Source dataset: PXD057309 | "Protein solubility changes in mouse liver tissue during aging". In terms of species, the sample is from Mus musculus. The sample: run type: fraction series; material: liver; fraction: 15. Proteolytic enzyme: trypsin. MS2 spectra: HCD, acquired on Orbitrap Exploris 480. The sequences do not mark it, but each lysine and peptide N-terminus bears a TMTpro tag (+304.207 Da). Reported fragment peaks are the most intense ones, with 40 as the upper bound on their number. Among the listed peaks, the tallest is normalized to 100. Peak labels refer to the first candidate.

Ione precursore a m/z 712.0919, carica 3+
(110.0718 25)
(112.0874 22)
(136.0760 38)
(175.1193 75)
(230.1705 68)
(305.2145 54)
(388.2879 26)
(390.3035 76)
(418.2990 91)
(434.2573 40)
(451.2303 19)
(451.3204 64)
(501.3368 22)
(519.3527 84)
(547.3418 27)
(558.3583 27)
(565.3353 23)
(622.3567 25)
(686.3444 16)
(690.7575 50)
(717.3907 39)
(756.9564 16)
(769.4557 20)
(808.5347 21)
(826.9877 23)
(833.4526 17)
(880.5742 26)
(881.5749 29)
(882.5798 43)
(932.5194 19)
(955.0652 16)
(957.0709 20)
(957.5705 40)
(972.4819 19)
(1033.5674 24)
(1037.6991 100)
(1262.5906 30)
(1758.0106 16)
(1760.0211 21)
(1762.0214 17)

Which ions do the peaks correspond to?
1037.6991: y4 | 418.2990: b1 | 519.3527: y4^2+ | 390.3035: a1 | 451.3204: y1 | 305.2145: tag ion | 690.7575: p-CH4SO^3+ | 136.0760: immonium Y | 558.3583: b3-CH4SO | 622.3567: b3 | 1033.5674: b7-CH4SO | 565.3353: b2 | 501.3368: b2-CH4SO | 769.4557: b5-CH4SO | 932.5194: b6-CH4SO | 833.4526: b5 | 756.9564: y8^2+

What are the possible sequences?
IM[Oxidation]GPNYTPGKK
Match confidence: very strong

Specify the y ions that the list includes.
y1, y4 and y8.